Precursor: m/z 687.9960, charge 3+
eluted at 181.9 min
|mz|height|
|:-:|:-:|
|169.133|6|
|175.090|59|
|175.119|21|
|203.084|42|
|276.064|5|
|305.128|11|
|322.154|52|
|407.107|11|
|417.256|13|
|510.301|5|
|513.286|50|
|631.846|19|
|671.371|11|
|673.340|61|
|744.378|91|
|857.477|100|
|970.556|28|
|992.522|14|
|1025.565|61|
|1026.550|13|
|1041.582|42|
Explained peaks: 673.340: y7; 744.378: y8 +A; 1041.582: y11 +ALI; 203.084: b2 +MA; 175.090: a2
Call: MAMNDEETVALIAGGHAFGK
ID confidence: 90%
Close rivals: none close
Formula: C88H140N24O29S2
Calculated monoisotopic mass: 2060.9659 Da
Backbone bonds with an ion: 4 of 19
Species: Pseudomonas putida
Order not shown by the fragments: M1-A2, M3-V9, A10-I12, G14-K20

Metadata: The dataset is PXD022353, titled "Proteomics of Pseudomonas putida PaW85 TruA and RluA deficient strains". The sample was taken from Pseudomonas putida KT2440. Experimental condition: strain: PaW85 (KT2440 isogenic); material: whole cells; genotype: wild type; medium: M9 glucose + casamino acids; time: mid-log phase. Proteolytic enzyme: trypsin. The instrument used was LTQ Orbitrap XL.